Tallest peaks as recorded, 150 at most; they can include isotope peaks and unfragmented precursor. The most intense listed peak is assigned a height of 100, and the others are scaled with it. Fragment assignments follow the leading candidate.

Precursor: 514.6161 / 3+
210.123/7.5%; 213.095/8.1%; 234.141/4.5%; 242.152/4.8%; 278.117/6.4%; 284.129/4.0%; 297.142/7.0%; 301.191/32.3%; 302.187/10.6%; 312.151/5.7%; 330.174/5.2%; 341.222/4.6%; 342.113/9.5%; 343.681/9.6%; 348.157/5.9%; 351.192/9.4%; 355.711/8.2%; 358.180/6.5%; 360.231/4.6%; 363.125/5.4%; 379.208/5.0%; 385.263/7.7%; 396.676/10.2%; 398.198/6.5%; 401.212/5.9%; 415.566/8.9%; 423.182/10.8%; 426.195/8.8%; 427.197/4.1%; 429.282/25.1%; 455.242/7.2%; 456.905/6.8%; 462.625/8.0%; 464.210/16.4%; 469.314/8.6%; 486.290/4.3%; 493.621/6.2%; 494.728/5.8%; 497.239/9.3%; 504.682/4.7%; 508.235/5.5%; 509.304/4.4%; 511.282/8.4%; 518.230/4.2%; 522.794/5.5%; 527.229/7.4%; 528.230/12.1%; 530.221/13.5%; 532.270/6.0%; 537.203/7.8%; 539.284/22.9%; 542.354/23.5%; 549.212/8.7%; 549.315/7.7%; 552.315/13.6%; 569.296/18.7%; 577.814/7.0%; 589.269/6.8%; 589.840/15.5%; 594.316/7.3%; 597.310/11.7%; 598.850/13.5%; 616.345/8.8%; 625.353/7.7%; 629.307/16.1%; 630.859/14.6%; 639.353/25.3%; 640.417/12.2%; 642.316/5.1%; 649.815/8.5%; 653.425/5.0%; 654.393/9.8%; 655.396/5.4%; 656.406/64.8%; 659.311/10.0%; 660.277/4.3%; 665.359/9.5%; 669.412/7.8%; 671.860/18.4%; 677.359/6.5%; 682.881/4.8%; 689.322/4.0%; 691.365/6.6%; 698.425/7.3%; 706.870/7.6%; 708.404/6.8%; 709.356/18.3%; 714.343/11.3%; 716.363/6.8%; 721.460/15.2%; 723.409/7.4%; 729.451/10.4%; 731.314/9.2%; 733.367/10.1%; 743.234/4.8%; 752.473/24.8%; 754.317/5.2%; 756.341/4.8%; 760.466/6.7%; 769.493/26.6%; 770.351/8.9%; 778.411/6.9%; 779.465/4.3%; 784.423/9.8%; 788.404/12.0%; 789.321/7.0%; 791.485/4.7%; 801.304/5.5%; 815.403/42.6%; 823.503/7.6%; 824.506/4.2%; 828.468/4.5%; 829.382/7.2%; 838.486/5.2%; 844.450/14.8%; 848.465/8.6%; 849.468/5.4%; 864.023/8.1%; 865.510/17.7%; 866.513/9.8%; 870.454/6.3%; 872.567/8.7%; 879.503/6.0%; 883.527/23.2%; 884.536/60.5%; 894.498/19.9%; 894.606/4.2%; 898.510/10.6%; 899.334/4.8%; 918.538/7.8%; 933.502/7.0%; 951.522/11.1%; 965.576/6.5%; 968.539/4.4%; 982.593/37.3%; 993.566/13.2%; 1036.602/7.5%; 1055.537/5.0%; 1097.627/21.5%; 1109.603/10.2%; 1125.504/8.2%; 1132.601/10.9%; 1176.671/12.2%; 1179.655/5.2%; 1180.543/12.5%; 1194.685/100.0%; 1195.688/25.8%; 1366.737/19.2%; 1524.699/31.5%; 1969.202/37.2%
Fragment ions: 301.191 [y3], 348.157 [b3], 426.195 [int(PDVN)], 427.197 [int(PDVN) isotope], 429.282 [y4], 469.314 [int(LNLK)], 539.284 [int(PDVNL)], 549.315 [y10 2+], 656.406 [y6], 659.311 [b6], 752.473 [y7-NH3], 769.493 [y7], 883.527 [y8], 965.576 [y9-NH3], 982.593 [y9], 1097.627 [y10], 1176.671 [y11-H2O], 1194.685 [y11], 1195.688 [y11 isotope]
Putative peptide: ISM(ox)PDVNLNLKGPK, 0.99
Modifications: oxidation on M3
Molecular formula: C67H116N18O21S
Matched intensity: 27%
Bonds covered: 8 of 13
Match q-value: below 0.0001
Protein: Neuroblast differentiation-associated protein AHNAK (AHNAK, Q09666)

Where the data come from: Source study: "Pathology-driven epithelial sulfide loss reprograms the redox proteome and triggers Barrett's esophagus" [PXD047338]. Sampled organism(s): Homo sapiens. Digestion enzyme: trypsin. Instrument of acquisition: timsTOF Pro 2.